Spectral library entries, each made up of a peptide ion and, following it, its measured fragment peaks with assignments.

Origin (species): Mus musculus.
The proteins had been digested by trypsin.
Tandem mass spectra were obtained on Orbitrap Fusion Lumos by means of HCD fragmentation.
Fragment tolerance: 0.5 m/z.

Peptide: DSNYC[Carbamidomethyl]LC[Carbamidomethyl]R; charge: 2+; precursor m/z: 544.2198
120.28 = 177
129.23 = 326
130.15 = 184
136.11 = 201 (immonium Y)
147.21 = 139
157.16 = 262 (y1-H2O)
175.14 = 522 (y1 or a2)
185.15 = 210 (b2-H2O)
187.29 = 128
203.10 = 187 (b2)
213.25 = 130
226.23 = 113
250.26 = 193
277.69 = 115
299.26 = 167
314.07 = 172
317.11 = 219 (b3)
318.21 = 110
335.29 = 299 (y2)
357.22 = 119
373.65 = 136
386.28 = 123 (y5++)
420.37 = 127
428.48 = 133
431.11 = 224
434.09 = 151
443.45 = 139
445.18 = 110
448.29 = 546 (y3)
458.40 = 246
463.30 = 121
478.76 = 143
480.25 = 256 (b4)
486.97 = 133
488.05 = 144
491.16 = 140
493.07 = 115
494.58 = 177
495.80 = 498
507.87 = 164
509.71 = 203
512.40 = 172
514.48 = 174
517.26 = 127
518.25 = 129
522.69 = 112
526.17 = 221
527.15 = 387
530.36 = 116
535.59 = 987 (prec-H2O++)
538.20 = 146
539.16 = 132
572.67 = 178
578.46 = 148
608.19 = 999 (y4)
609.30 = 337 (y4 isotope)
640.29 = 125 (b5)
641.47 = 122
655.47 = 116
755.30 = 136
768.00 = 117
771.20 = 306 (y5)
772.08 = 194 (y5 isotope)
775.49 = 142
Confidence: 0.99

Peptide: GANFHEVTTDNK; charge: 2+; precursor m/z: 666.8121
110.19 = 122 (immonium H)
129.18 = 486 (b2)
130.16 = 101
147.13 = 195 (y1)
175.19 = 130
226.21 = 126 (b3-NH3)
240.19 = 101
242.25 = 141
243.28 = 132
244.25 = 109
246.23 = 181
251.36 = 146
256.21 = 72
257.32 = 152
258.40 = 225
261.23 = 287 (y2)
274.21 = 83
275.28 = 246
278.12 = 134
279.17 = 293
341.50 = 114
347.42 = 96
355.33 = 197
373.24 = 139 (b4-NH3)
374.25 = 114
375.40 = 89
386.26 = 82
388.38 = 143
390.14 = 80 (b4)
392.20 = 153
393.23 = 71
403.10 = 153
404.31 = 381
407.34 = 128
433.20 = 71
434.23 = 71
454.25 = 216
474.26 = 108
492.31 = 155
499.18 = 99 (a5)
501.93 = 213
519.44 = 322
520.48 = 153
527.31 = 107 (b5)
551.31 = 107
553.22 = 76
578.24 = 95 (y5)
602.40 = 172
603.38 = 78
606.11 = 86
609.06 = 73
617.79 = 183
623.13 = 76
631.24 = 100
635.29 = 77
638.33 = 83 (b6-H2O or y11++)
648.39 = 504
649.37 = 412
650.45 = 128
656.20 = 150 (b6)
657.74 = 999 (prec-H2O++)
677.27 = 107 (y6)
683.32 = 75
755.33 = 121 (b7)
Confidence: 0.99

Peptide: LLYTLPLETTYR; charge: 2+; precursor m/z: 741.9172
120.19 = 115
136.17 = 236 (immonium Y)
169.23 = 183
175.22 = 184 (y1)
187.37 = 136
197.26 = 203
199.28 = 999 (a2)
200.37 = 112
215.29 = 133
227.31 = 677 (b2)
228.27 = 140
247.33 = 125
265.22 = 113
296.38 = 118
310.30 = 130
312.38 = 133
340.45 = 118
342.32 = 213
360.27 = 289
390.28 = 119 (b3)
413.32 = 140
423.29 = 168
426.25 = 176
427.23 = 116
440.36 = 168 (y7++)
441.28 = 138
473.32 = 505 (b4-H2O)
491.19 = 332 (b4)
497.26 = 111
520.34 = 119
528.43 = 128
530.61 = 166
540.31 = 175 (y4)
541.56 = 256
544.28 = 184
558.37 = 121
571.31 = 343
576.43 = 192 (a5)
586.49 = 395 (b5-H2O)
598.38 = 122
604.27 = 198 (b5)
619.72 = 129
629.25 = 351 (y10++)
634.15 = 126
649.23 = 159
652.40 = 127 (y5-NH3)
669.30 = 142 (y5)
685.23 = 156
688.44 = 128
701.51 = 138 (b6)
708.43 = 319
709.65 = 241
720.59 = 140
724.37 = 180
727.31 = 303
732.38 = 211
733.15 = 175
734.35 = 256
735.51 = 133
879.52 = 662 (y7)
992.36 = 129
1093.57 = 146 (y9)
1255.46 = 146
1256.95 = 468 (y10)
Confidence: 0.99